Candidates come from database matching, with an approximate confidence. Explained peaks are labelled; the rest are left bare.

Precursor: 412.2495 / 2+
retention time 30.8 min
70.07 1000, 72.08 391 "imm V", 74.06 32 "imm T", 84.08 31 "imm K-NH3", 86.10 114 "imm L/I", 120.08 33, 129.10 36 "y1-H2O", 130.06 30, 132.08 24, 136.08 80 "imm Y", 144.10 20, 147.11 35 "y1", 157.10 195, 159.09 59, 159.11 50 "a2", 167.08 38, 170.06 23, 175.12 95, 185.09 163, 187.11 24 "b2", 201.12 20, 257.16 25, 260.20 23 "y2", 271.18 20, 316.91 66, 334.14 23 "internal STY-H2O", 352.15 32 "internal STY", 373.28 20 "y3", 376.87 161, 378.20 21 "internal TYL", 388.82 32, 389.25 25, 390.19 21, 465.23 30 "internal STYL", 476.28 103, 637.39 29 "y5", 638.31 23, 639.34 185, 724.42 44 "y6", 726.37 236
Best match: VSTYLIK, probability 0.95
Modifications: none
Formula: C39H66N8O11
Backbone bonds with an ion: 5 of 6
Observed mass: 822.484 Da
Stretches of unproven order: T3-Y4

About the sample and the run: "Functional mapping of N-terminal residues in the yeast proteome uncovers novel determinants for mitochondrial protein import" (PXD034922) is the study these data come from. Sampled organism(s): Saccharomyces cerevisiae. Conditions of this sample: strain: BY4741; material: cells; genotype: ARD1-protein A tagged; treatment: bait Ard1p (NatA); extract: IgG affinity purification of translating ribosomes (sel-TRAP). Proteins were subjected to digestion with trypsin. MS/MS on Q Exactive, fragmentation by HCD.